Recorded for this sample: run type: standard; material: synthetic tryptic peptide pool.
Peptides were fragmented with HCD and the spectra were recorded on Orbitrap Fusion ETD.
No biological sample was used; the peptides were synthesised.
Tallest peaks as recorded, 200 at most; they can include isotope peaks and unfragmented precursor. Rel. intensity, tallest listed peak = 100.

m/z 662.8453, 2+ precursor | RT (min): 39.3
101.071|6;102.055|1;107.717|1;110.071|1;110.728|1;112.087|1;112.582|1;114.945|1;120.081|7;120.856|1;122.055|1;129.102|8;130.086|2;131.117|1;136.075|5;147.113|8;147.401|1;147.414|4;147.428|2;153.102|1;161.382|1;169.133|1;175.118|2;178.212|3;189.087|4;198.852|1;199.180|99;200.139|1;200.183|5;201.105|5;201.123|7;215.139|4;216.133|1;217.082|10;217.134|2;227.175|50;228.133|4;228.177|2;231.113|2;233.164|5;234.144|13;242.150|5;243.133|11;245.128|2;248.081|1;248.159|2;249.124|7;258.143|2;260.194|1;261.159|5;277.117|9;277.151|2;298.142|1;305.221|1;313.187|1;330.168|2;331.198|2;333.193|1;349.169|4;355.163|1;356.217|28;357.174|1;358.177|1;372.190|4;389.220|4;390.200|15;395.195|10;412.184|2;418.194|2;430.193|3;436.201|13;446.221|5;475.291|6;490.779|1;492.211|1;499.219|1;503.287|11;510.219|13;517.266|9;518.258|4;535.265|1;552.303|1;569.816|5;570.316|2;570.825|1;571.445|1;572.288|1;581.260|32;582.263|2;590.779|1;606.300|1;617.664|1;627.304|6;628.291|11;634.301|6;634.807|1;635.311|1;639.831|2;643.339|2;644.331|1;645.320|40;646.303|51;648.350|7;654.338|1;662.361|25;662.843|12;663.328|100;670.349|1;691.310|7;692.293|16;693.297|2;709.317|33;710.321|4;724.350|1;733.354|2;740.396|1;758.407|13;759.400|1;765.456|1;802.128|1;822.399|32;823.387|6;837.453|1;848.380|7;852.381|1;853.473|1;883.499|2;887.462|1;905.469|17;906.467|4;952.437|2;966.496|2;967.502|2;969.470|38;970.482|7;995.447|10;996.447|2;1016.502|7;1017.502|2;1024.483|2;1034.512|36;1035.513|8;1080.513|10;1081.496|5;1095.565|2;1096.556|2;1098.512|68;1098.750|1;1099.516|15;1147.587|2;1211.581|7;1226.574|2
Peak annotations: 101.071 immonium Q, 102.055 immonium E, 120.081 immonium F, 129.102 y1-H2O, 130.086 y1-NH3, 147.113 y1, 199.180 a2, 200.183 a2 iso1, 215.139 internal IE-CO, 227.175 b2, 228.177 b2 iso1, 233.164 internal FL-CO, 242.150 internal LQ, 243.133 internal IE, 248.159 y2, 249.124 internal EF-CO, 261.159 internal FL, 277.117 internal EF, 313.187 internal LQA, 331.198 y3-CH4SO, 355.163 y6 2+, 356.217 b3, 372.190 internal IEF-H2O, 389.220 internal FLQ, 390.200 internal IEF, 395.195 y3, 446.221 y4-CH4SO, 475.291 a4, 492.211 y4-H2O, 503.287 b4, 510.219 y4, 517.266 y5-CH4SO, 518.258 internal EFLQ, 581.260 y5, 582.263 y5 iso1, 606.300 y10 2+, 645.320 y6-CH4SO, 662.843 prec 2+, 691.310 y6-H2O, 692.293 y6-NH3, 693.297 y6-NH3 iso1, 709.317 y6, 710.321 y6 iso1, 758.407 y7-CH4SO, 759.400 y7-CH4SO iso1, 822.399 y7, 905.469 y8-CH4SO, 906.467 y8-CH4SO iso1, 952.437 y8-NH3, 969.470 y8, 970.482 y8 iso1, 1034.512 y9-CH4SO, 1035.513 y9-CH4SO iso1, 1098.512 y9, 1099.516 y9 iso1, 1147.587 y10-CH4SO
Top hit: IIEFLQADM[Oxidation]TK (near certain)
Elemental formula: C59H97N13O19S
Monoisotopic mass: 1323.6744 Da
Explained intensity: 63%
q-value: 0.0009